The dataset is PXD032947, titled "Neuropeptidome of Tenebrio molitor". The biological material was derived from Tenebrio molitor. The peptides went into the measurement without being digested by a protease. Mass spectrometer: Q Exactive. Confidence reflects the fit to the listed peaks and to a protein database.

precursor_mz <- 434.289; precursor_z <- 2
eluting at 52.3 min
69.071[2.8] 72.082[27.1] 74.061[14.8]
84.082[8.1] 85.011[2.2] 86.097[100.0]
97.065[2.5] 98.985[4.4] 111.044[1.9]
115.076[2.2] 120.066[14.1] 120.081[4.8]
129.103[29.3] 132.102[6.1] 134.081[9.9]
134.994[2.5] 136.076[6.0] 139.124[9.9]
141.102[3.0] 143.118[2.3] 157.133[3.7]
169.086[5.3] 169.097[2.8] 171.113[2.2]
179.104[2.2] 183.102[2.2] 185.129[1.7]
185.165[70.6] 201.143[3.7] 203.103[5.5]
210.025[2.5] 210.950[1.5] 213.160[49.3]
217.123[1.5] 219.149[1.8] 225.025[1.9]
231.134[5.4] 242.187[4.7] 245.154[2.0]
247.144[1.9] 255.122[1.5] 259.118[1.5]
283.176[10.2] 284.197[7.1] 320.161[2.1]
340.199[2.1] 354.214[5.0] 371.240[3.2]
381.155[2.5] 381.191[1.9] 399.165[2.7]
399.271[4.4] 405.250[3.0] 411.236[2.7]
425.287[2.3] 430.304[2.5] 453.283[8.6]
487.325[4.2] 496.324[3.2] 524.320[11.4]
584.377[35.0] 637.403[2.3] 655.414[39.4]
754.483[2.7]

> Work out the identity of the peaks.
immonium L/I 86.097; a2 185.165; b2 213.160; y7 655.414; y6 584.377; immonium V 72.082; int PGK 283.176; int PGKGI 453.283; immonium K-NH3 84.082; b3 284.197; y1 132.102; int APGK 354.214; y5 487.325; int AP-CO 141.102; int AP 169.097; y8 754.483; y4 430.304; int VA-CO 143.118; int VA 171.113; int PGKG 340.199

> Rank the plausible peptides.
1. IVAPGKGIL (99%)